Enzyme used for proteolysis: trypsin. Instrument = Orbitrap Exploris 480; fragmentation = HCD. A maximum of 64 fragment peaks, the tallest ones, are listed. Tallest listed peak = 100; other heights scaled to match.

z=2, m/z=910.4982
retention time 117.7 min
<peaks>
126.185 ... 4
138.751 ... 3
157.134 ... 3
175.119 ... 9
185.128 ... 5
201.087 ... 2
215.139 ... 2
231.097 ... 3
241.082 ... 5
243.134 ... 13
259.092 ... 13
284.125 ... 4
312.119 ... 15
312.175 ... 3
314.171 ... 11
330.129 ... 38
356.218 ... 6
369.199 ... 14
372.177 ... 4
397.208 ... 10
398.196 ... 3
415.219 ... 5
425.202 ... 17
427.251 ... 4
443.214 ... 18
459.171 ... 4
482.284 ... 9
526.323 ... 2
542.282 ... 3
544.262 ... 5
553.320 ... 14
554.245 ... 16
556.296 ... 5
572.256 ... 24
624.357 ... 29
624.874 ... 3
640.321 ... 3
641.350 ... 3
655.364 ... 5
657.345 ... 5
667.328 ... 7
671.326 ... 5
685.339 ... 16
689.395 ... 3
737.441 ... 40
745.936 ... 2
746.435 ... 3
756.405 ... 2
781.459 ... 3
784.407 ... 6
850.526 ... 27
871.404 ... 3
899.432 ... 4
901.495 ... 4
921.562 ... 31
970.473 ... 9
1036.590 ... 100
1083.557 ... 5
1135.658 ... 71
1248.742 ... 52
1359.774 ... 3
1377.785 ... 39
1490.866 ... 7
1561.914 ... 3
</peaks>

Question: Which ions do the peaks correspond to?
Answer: 157.134 [internal AL-CO] | 175.119 [y1] | 185.128 [internal AL] | 201.087 [internal EA] | 215.139 [internal LE-CO] | 231.097 [a2] | 241.082 [b2-H2O] | 243.134 [internal LE] | 259.092 [b2] | 312.119 [b3-H2O] | 312.175 [y2] | 314.171 [internal EAL] | 330.129 [b3] | 356.218 [internal LEL] | 369.199 [y3] | 415.219 [a4] | 425.202 [b4-H2O] | 443.214 [b4] | 482.284 [y4] | 544.262 [a5] | 553.320 [y5] | 554.245 [b5-H2O] | 572.256 [b5] | 624.357 [y6] | 624.874 [y12 2+] | 657.345 [a6] | 667.328 [b6-H2O] | 685.339 [b6] | 689.395 [y13 2+] | 737.441 [y7] | 745.936 [y14 2+] | 746.435 [y14 2+ M+1] | 781.459 [y15 2+] | 784.407 [b7] | 850.526 [y8] | 899.432 [b8] | 901.495 [precursor-H2O 2+] | 921.562 [y9] | 970.473 [b9] | 1036.590 [y10] | 1083.557 [b10] | 1135.658 [y11] | 1248.742 [y12] | 1359.774 [y13-H2O] | 1377.785 [y13] | 1490.866 [y14] | 1561.914 [y15]

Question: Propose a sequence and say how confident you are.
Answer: EEALELVDAIIAALGHR
Est. probability: 0.99
Lower-ranked matches: -

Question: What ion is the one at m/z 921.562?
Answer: m/z 921.562 = y9; the last 9 residues (AIIAALGHR), charge 1+.

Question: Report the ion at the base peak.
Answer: Peak at m/z 1036.590, assigned y10: the last 10 residues (DAIIAALGHR), charge 1+.